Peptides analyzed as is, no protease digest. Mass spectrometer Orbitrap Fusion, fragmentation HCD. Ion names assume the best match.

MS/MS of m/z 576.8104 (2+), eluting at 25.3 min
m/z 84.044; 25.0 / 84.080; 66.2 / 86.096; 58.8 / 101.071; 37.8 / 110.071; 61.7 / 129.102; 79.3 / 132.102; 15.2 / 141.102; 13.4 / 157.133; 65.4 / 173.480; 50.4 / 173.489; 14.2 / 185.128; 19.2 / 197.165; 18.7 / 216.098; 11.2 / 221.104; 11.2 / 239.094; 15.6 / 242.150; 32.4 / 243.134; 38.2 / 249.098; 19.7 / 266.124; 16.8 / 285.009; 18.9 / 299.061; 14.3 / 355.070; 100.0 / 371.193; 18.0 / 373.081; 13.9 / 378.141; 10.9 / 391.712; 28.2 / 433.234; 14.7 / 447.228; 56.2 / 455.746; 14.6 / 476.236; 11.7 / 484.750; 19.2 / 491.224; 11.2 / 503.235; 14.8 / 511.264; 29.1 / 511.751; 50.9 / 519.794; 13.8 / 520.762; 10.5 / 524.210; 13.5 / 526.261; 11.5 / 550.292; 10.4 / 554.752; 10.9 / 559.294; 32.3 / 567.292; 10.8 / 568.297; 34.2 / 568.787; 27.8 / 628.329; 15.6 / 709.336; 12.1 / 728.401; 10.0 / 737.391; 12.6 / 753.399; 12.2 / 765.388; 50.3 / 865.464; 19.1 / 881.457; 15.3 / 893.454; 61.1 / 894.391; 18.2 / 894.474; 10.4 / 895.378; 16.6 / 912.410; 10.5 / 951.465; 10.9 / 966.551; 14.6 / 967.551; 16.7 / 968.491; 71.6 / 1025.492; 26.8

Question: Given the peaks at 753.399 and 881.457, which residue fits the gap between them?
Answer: The observed gap, 128.058, agrees with the residue mass of glutamine (Q), 128.059.

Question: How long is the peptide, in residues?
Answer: Its length is 10 residues.

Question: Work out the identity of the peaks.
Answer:
132.102: y1
526.261: y4
753.399: y6
881.457: y7
968.491: y8
484.750: y8 2+
185.128: b2
893.454: b8
447.228: b8 2+
511.264: b9 2+
242.150: y2-H2O
243.134: y2-NH3
951.465: y8-NH3
476.236: y8-NH3 2+
157.133: a2
865.464: a8
568.297: parent-NH3 2+
84.044: imm E-H2O
86.096: imm L/I
101.071: imm Q
110.071: imm H

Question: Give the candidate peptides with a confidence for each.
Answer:
- ALSQAREHQL, 0.99
Probable co-eluting peptide: KLQEEHQEL, charge 2, m/z 577.30; its peaks: b5 628.329, b6 765.388, y7 912.410, y8 1025.492